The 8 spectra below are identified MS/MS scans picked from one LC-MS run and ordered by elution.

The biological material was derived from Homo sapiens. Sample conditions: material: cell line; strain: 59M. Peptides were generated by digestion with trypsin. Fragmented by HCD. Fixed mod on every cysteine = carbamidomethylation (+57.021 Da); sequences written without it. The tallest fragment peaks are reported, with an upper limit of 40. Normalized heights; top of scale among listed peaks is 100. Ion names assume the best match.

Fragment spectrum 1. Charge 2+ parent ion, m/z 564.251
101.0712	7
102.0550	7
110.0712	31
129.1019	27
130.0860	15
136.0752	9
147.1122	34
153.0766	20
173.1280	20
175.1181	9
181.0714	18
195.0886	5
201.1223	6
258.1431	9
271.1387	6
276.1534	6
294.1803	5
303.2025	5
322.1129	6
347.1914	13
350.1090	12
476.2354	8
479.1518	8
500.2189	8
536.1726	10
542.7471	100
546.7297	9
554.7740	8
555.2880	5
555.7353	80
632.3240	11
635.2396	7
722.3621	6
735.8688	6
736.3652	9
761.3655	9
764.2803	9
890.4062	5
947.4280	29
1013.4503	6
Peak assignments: 147.11 [y1+ +K], 276.15 [y2+ +E], 347.19 [y3+ +A], 476.24 [y4+ +E], 632.32 [y6+ +GV], 761.37 [y7+ +E], 890.41 [y8+ +E], 947.43 [y9+ +G], 181.07 [b1+ +[Carbamyl]-H], 129.10 [y1-H2O+], 130.09 [y1-NH3+], 258.14 [y2-H2O+], 153.08 [a1+], 555.74 [prec-NH3++], 102.06 [imm(E)], 110.07 [imm(H)]
Possible peptides:
  [Carbamyl]-HGEEGVEAEK (confidence 99%)
Theoretical neutral mass: 1126.4891 Da
Explained intensity: 53%
Bonds covered: 8 of 9
Protein: Damage-control phosphatase ARMT1 (ARMT1, Q9H993)
Species: Homo sapiens
Measured neutral mass: 1126.487 Da
Residues the ladder does not order: G5-V6

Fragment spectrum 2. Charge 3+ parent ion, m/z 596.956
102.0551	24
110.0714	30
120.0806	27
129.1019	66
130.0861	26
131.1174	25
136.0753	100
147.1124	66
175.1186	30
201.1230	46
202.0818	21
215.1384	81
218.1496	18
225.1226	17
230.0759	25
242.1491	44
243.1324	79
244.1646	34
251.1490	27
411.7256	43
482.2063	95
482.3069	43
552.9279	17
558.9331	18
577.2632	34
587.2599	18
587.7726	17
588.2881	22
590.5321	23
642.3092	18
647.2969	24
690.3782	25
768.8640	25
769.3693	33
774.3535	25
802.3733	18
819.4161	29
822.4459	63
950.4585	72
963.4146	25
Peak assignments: 147.11 [y1+ +K], 218.15 [y2+ +A], 822.45 [y8+], 411.73 [y8++], 242.15 [b2+ +IQ], 129.10 [y1-H2O+], 130.09 [y1-NH3+], 201.12 [y2-NH3+], 225.12 [b2-NH3+], 110.07 [imm(H)], 136.08 [imm(Y)]
Possible peptides:
  IQNSSGTDYPDIHAAAK isolated at M+1 (confidence 90%)
Theoretical neutral mass: 1786.8486 Da
Explained intensity: 35%
Bonds covered: 4 of 16
Protein: Kinetochore-associated protein 1 (KNTC1, P50748)
Species: Homo sapiens
Measured neutral mass: 1787.846 Da (M+1 peak)
Residues the ladder does not order: I1-Q2, N3-Y9, P10-A15

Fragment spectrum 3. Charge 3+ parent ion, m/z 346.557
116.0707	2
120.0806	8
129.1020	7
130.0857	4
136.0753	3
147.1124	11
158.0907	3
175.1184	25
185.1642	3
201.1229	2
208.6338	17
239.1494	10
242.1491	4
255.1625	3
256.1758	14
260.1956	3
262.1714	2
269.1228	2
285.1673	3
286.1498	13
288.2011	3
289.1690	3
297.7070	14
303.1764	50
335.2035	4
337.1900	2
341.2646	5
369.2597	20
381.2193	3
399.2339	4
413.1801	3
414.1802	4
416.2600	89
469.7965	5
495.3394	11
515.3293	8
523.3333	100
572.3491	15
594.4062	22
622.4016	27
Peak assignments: 175.12 [y1+ +R], 303.18 [y2+ +Q], 416.26 [y3+ +L], 208.63 [y3++], 515.33 [y4+ +V], 572.35 [y5+ +G], 335.20 [y6++ +P], 469.80 [y8++ +RI], 256.18 [b2+ +VR], 369.26 [b3+ +I], 523.33 [b5+ +PG], 262.17 [b5++], 622.40 [b6+ +V], 158.09 [y1-NH3+], 285.17 [y2-H2O+], 286.15 [y2-NH3+], 399.23 [y3-NH3+], 239.15 [b2-NH3+], 120.08 [b2-NH3++], 341.26 [a3+], 495.34 [a5+], 594.41 [a6+], 242.15 [internal LQ]
Possible peptides:
  VRIPGVLQR (confidence 99%)
Theoretical neutral mass: 1036.6505 Da
Explained intensity: 86%
Bonds covered: 8 of 8
Protein: Heparan-alpha-glucosaminide N-acetyltransferase (HGSNAT, Q68CP4)
Species: Homo sapiens
Measured neutral mass: 1036.649 Da
Residues the ladder does not order: none

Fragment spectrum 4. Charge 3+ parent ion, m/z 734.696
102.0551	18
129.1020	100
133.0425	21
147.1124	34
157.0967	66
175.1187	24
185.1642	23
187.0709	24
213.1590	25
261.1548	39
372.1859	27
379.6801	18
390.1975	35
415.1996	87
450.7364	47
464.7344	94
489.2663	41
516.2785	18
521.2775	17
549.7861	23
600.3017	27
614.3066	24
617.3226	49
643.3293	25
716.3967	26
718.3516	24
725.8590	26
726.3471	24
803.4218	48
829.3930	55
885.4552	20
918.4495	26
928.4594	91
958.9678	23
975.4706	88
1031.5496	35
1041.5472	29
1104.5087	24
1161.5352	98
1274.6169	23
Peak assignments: 147.11 [y1+ +K], 261.15 [y2+ +N], 390.20 [y3+ +E], 489.27 [y4+ +V], 617.32 [y5+ +Q], 716.40 [y6+ +V], 803.42 [y7+ +S], 918.45 [y8+ +D], 975.47 [y9+ +G], 1104.51 [y10+ +E], 1161.54 [y11+ +G], 1274.62 [y12+ +L], 958.97 [y18++], 157.10 [b1+ +[Carbamyl]-I], 379.68 [b6++], 829.39 [b7+ +A], 415.20 [b7++], 928.46 [b8+ +V], 464.73 [b8++], 1041.55 [b9+ +L], 521.28 [b9++], 549.79 [b10++ +G], 614.31 [b11++ +E], 372.19 [y3-H2O+], 600.30 [y5-NH3+], 129.10 [a1+], 185.16 [internal VL-CO], 187.07 [internal GE], 213.16 [internal VL], 643.33 [internal PHHTAV], 102.06 [imm(E)]
Possible peptides:
  [Carbamyl]-IEPHHTAVLGEGDSVQVENK (confidence 99%)
Theoretical neutral mass: 2201.0713 Da
Explained intensity: 85%
Bonds covered: 16 of 19
Protein: Pirin (PIR, O00625)
Species: Homo sapiens
Measured neutral mass: 2201.066 Da
Residues the ladder does not order: P3-T6

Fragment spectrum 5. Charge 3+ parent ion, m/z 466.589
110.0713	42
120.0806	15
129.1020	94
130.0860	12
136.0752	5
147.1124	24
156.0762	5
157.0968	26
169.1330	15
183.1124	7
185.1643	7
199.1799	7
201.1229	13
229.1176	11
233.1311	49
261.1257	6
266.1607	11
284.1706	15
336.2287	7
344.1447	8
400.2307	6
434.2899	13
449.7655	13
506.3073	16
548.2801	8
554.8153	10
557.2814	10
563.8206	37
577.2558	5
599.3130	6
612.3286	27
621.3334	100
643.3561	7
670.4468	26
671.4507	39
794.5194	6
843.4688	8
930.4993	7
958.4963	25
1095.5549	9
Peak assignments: 147.11 [y1+ +K], 284.17 [y2+ +H], 643.36 [y5+ +PYV], 400.23 [y6++ +R], 449.77 [y7++ +V], 506.31 [y8++ +L], 563.82 [y9++ +D], 621.33 [y10++ +D], 157.10 [b1+ +[Carbamyl]-L], 130.09 [y1-NH3+], 266.16 [y2-H2O+], 554.82 [y9-H2O++], 612.33 [y10-H2O++], 129.10 [a1+], 201.12 [internal DL-CO], 229.12 [internal DL], 344.14 [internal DDL], 110.07 [imm(H)], 136.08 [imm(Y)]
Possible peptides:
  [Carbamyl]-LDDLVRPYVHK (confidence 99%)
Theoretical neutral mass: 1396.7463 Da
Explained intensity: 63%
Bonds covered: 8 of 10
Protein: Splicing factor 3B subunit 1 (SF3B1, O75533)
Species: Homo sapiens
Measured neutral mass: 1396.745 Da
Residues the ladder does not order: P7-V9

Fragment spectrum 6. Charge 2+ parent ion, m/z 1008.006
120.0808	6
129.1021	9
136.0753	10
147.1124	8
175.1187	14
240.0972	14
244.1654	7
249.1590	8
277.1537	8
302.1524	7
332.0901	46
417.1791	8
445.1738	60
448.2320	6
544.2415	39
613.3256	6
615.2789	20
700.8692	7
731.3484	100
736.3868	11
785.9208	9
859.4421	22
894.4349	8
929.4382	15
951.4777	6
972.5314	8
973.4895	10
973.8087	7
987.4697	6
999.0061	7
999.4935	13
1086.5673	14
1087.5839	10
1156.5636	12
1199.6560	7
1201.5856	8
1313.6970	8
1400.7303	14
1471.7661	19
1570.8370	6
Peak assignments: 175.12 [y1+ +R], 448.23 [y3+ +CL], 731.35 [y6+ +PGE], 859.44 [y7+ +K], 972.53 [y8+ +L], 1086.57 [y9+ +N], 1199.66 [y10+ +L], 1313.70 [y11+ +N], 1400.73 [y12+ +S], 700.87 [y12++], 1471.77 [y13+ +A], 736.39 [y13++], 1570.84 [y14+ +V], 785.92 [y14++], 999.01 [prec-H2O++], 999.49 [prec-NH3++]
Possible peptides:
  [Carbamyl]-ACGLVASNLNLKPGECLR (confidence 99%)
Theoretical neutral mass: 2014.0088 Da
Explained intensity: 44%
Bonds covered: 11 of 17
Protein: Galectin-1 (LGALS1, P09382)
Species: Homo sapiens
Measured neutral mass: 2013.997 Da
Residues the ladder does not order: A1-L4, P13-E15, C16-L17

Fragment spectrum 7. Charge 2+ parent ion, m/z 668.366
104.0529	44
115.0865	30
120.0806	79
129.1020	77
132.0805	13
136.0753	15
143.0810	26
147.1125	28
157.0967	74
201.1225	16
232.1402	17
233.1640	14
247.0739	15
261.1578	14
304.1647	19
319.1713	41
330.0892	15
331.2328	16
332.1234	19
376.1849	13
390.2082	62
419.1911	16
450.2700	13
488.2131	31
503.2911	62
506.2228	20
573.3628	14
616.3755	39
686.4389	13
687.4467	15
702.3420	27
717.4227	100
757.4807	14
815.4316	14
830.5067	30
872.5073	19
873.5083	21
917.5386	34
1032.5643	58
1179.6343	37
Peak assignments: 232.14 [y2+ +GR], 319.17 [y3+ +S], 390.21 [y4+ +A], 503.29 [y5+ +L], 616.38 [y6+ +L], 717.42 [y7+ +T], 830.51 [y8+ +L], 917.54 [y9+ +S], 1032.56 [y10+ +D], 1179.63 [y11+ +F], 157.10 [b1+ +[Carbamyl]-L], 304.16 [b2+ +F], 419.19 [b3+ +D], 506.22 [b4+ +S], 450.27 [y9-H2O++], 488.21 [b4-H2O+], 702.34 [b6-H2O+], 815.43 [b7-H2O+], 129.10 [a1+], 201.12 [internal SL], 120.08 [imm(F)]
Possible peptides:
  [Carbamyl]-LFDSLTLLASGR (confidence 99%)
Theoretical neutral mass: 1334.7194 Da
Explained intensity: 71%
Bonds covered: 10 of 11
Protein: Broad substrate specificity ATP-binding cassette transporter ABCG2 (ABCG2, Q9UNQ0)
Species: Homo sapiens
Measured neutral mass: 1334.717 Da
Residues the ladder does not order: G11-R12

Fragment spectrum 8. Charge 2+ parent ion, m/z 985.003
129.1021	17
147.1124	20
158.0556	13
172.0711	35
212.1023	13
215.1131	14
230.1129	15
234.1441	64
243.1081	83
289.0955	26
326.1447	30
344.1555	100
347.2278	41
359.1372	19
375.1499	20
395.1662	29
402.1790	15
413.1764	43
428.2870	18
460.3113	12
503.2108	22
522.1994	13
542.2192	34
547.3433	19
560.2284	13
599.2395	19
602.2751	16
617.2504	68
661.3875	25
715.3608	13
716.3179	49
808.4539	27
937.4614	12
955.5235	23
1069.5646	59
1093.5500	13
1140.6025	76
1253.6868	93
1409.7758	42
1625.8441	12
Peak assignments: 147.11 [y1+ +K], 234.14 [y2+ +S], 347.23 [y3+ +L], 460.31 [y4+ +L], 547.34 [y5+ +S], 661.39 [y6+ +N], 808.45 [y7+ +F], 955.52 [y8+ +F], 1069.56 [y9+ +N], 1140.60 [y10+ +A], 1253.69 [y11+ +L], 1409.78 [y13+ +GV], 1625.84 [y15+ +SE], 172.07 [b2+ +[Carbamyl]-AG], 243.11 [b3+ +A], 344.16 [b4+ +T], 560.23 [b6+ +SE], 617.25 [b7+ +G], 716.32 [b8+ +V], 129.10 [y1-H2O+], 326.14 [b4-H2O+], 413.18 [b5-H2O+], 542.22 [b6-H2O+], 599.24 [b7-H2O+], 215.11 [a3+], 212.10 [internal GAT-H2O], 230.11 [internal GAT], 375.15 [internal TSEG]
Possible peptides:
  [Carbamyl]-AGATSEGVLANFFNSLLSK (confidence 99%)
Theoretical neutral mass: 1967.9953 Da
Explained intensity: 84%
Bonds covered: 16 of 18
Protein: Cytoplasmic dynein 1 light intermediate chain 1 (DYNC1LI1, Q9Y6G9)
Species: Homo sapiens
Measured neutral mass: 1967.991 Da
Residues the ladder does not order: A1-G2, S5-E6